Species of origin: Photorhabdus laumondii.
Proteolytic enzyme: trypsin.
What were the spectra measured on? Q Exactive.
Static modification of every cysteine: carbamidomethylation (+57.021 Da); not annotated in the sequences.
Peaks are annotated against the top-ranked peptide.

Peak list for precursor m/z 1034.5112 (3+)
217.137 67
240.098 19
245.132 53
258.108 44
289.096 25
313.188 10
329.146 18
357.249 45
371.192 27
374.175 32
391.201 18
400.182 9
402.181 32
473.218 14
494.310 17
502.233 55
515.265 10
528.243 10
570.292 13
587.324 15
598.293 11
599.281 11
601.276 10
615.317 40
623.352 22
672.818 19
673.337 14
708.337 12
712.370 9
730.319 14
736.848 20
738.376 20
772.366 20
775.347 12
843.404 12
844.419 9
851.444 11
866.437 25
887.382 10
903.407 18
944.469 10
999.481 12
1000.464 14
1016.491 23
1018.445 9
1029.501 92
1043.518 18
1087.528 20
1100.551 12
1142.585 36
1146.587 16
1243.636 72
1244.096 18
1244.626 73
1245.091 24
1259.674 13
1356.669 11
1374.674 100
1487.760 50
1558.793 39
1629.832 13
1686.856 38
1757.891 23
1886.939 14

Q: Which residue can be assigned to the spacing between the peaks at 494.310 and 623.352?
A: The two peaks differ by 129.042; this matches glutamate (E), residue mass 129.043.

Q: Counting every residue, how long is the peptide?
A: The peptide is 27 residues long.

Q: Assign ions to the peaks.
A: 357.249 [y3]; 494.310 [y4]; 623.352 [y5]; 738.376 [y6]; 866.437 [y7]; 1029.501 [y8]; 1142.585 [y9]; 1243.636 [y10]; 1374.674 [y11]; 1487.760 [y12]; 1558.793 [y13]; 1629.832 [y14]; 1686.856 [y15]; 1757.891 [y16]; 1886.939 [y17]; 1043.518 [y19^2+]; 1244.096 [y22^2+]; 245.132 [b2]; 374.175 [b3]; 502.233 [b4]; 615.317 [b5]; 775.347 [b6]; 903.407 [b7]; 1016.491 [b8]; 1087.528 [b9]; 1356.669 [y11-18]; 598.293 [b5-17]; 217.137 [a2]; 587.324 [a5]; 240.098 [int EQ-18]; 258.108 [int EQ]; 289.096 [int CQ]; 313.188 [int QLA]; 329.146 [int AQE]; 371.192 [int LEQ]; 400.182 [int AQEA]; 402.181 [int QIC]; 473.218 [int CQLA]; 515.265 [int ICQL]; 1244.626 [y10 13C]

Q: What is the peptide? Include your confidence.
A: MLEQICQLAQEAGAAIMTIYQDEHPLK (prob. 0.99)

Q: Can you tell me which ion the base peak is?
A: The annotation at m/z 1374.674 is y11, which stands for the last 11 residues (MTIYQDEHPLK), charge 1+.

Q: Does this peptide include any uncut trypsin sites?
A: None.

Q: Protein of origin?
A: 3'(2'),5'-bisphosphate nucleotidase CysQ (cysQ, A0A6L9JSW5), residues 1 to 27.

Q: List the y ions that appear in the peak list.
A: y3, y4, y5, y6, y7, y8, y9, y10, y11, y12, y13, y14, y15, y16, y17, y19 and y22.